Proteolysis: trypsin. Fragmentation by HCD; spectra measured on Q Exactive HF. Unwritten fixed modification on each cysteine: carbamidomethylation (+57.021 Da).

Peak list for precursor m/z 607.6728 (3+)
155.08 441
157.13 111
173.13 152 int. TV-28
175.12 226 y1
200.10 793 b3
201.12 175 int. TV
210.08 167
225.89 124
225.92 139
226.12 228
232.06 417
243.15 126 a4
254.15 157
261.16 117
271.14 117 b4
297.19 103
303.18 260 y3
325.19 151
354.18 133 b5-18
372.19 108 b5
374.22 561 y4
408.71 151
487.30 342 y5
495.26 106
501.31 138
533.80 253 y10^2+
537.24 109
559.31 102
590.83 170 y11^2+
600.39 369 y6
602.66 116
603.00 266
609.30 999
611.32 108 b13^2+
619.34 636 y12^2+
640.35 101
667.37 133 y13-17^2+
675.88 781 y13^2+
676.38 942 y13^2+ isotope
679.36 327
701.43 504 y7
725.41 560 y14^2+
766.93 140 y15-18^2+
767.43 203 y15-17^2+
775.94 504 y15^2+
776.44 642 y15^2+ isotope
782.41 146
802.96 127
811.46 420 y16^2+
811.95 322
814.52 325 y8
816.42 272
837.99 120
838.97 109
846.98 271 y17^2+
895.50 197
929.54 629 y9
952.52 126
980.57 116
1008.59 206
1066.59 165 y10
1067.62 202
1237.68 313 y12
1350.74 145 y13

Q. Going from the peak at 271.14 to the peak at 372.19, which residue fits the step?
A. Taking the difference yields 101.05, in agreement with threonine (T), residue mass 101.05.

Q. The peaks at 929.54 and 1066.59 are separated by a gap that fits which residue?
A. The interval measures 137.05 and matches histidine (H), residue mass 137.06.

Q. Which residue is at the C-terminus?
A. R (arginine).

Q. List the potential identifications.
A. GAAATVLGNHDLTLIAGAR
ID confidence: almost certain
Also possible: -

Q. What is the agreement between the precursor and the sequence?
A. The calculated value is m/z 607.6708, and the resulting error is +3.4 ppm.

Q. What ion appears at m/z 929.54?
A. The ion observed at m/z 929.54 is y9. It represents the last 9 residues (DLTLIAGAR), charge 1+.